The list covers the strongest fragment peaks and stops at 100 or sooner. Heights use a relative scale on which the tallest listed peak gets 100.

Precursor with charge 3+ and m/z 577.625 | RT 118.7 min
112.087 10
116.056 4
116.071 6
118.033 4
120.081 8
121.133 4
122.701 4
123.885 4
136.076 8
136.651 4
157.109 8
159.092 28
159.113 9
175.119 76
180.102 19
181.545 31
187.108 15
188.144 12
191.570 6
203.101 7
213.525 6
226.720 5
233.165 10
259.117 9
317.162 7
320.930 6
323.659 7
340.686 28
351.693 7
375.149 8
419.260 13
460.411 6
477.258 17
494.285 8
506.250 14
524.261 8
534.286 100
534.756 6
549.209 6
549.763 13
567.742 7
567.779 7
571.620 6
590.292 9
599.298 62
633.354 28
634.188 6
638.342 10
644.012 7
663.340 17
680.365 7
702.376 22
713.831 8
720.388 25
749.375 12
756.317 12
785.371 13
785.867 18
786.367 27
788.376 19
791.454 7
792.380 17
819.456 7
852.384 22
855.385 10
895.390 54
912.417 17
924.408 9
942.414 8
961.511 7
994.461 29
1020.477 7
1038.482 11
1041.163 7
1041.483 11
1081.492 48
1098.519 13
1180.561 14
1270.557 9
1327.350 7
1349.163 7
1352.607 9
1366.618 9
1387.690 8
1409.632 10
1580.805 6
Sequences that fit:
1. [TMTpro]-GGDVSVCEWYRR (confident)
Elemental formula: C69[13C]7H116N20[15N]2O22S | Bond coverage: 8 of 11 | Organism: Mus musculus | Measured neutral mass: 1729.853 Da | Order not shown by the fragments: G1-G2, C7-E8, Y10-R11
Peak labels: 112.087 = imm. R-NH3; 136.076 = imm. Y; 157.109 = y1-H2O; 159.092 = imm. W; 159.113 = internal VS-CO; 175.119 = y1; 187.108 = internal VS; 340.686 = y4²⁺; 419.260 = b2; 477.258 = y3-NH3; 494.285 = y3; 506.250 = y7²⁺; 534.286 = b3; 549.763 = y8²⁺; 571.620 = precursor-H2O³⁺; 590.292 = y9-H2O²⁺; 599.298 = y9²⁺; 633.354 = b4; 663.340 = y4-NH3; 680.365 = y4; 702.376 = b5-H2O; 720.388 = b5; 792.380 = y5-NH3; 819.456 = b6; 895.390 = y6-NH3; 912.417 = y6; 994.461 = y7-NH3; 1081.492 = y8-NH3; 1098.519 = y8; 1180.561 = y9-NH3; 1352.607 = y11-NH3

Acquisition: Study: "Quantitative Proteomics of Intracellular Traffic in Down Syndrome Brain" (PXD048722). The sample analysed here came from Mus musculus. Digestion of the proteins employed trypsin. Note that the instrument was Orbitrap Fusion.